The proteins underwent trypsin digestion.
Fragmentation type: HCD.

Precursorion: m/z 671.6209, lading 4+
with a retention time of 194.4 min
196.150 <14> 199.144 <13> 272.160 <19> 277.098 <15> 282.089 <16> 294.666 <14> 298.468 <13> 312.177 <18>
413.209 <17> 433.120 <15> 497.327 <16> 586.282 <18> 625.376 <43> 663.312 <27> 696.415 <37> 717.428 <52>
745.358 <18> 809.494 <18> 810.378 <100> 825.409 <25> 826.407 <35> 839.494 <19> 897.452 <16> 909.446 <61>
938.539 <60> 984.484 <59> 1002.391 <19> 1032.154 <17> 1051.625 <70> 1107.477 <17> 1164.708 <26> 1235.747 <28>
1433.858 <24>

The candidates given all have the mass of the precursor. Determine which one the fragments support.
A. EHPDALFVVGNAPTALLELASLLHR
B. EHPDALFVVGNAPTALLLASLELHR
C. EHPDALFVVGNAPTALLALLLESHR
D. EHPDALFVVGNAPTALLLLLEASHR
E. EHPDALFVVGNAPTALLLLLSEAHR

A

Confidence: 99%
Ions assigned: 810.38 b7, 1051.63 y9, 909.45 b8, 938.54 y8, 717.43 y13²⁺, 625.38 y5, 696.42 y6, 1235.75 y11, 663.31 b6, 1164.71 y10, 1433.86 y13, 272.16 LAS internal, 312.18 y2, 809.49 y7, 199.14 VV internal